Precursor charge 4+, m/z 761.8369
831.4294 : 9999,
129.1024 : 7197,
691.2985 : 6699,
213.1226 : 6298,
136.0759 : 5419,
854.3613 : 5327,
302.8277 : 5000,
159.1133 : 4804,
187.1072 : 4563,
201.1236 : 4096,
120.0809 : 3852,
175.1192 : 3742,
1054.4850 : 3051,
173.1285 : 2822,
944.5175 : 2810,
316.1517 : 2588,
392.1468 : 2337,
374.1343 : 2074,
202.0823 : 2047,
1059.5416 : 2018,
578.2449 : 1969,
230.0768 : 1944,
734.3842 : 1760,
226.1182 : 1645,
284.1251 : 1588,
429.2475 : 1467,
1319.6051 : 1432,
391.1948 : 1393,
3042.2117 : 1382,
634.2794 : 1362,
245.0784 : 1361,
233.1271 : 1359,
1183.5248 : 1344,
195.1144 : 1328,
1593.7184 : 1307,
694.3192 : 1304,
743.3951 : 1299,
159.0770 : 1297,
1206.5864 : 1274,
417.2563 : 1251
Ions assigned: y1 = 175.1192 | y3 = 391.1948 | y6 = 634.2794 | y7 = 691.2985 | y8 = 854.3613 | y10 = 1054.4850 | y12 = 1319.6051 | b2 = 201.1236 | a2 = 173.1285 | imm Y = 136.0759
Shortlist:
  LSNDNDIDEQEMIHAHQSLYGGGESER, probability 90%
Chemical formula: C124H190N38O50S | Theoretical neutral mass: 3043.3214 Da | Matched intensity: 31% | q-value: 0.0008

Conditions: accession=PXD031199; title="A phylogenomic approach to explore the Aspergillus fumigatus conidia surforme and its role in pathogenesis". Experimental condition: material: conidial surface peptides (trypsin shaving); medium: potato dextrose agar. For digestion, trypsin was used. Instrument for these spectra: Q Exactive HF.